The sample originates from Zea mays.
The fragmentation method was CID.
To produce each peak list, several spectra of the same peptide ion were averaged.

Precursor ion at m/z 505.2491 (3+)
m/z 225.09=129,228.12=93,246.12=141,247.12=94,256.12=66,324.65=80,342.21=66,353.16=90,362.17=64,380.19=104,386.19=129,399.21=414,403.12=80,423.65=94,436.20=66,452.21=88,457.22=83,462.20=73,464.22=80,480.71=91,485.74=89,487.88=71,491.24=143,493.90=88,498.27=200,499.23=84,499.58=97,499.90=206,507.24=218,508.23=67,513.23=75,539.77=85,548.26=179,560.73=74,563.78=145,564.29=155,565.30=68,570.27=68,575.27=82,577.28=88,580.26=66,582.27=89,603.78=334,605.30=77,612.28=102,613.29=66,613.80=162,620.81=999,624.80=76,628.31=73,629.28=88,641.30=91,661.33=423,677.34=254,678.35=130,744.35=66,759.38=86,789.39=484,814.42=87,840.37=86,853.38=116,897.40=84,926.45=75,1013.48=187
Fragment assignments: y(3) +SHR 399.21 | y(4) +V 498.27 | y(5) +Y 661.33 | y(6) +Q 789.39 | y(7) +H 926.45 | y(8) +S 1013.48 | y(8)++ 507.24 | y(9)++ +L 563.78 | y(10)++ +N 620.81 | y(11)++ +I 677.34 | b(7) 853.38 | y(6)-H2O++ 386.19 | y(10)-NH3++ 612.28 | b(5)-H2O 570.27 | a(2) 246.12 | parent-H2O+++ 499.23 | parent-NH3+++ 499.58 | internal SH 225.09 | internal NLSH 452.21 | y(9)++ M+1 564.29
Candidate: C(+57.02)INLSHQYVSHR
Confidence: confident
Monoisotopic mass: 1512.7256 Da; Backbone bonds with an ion: 9 of 11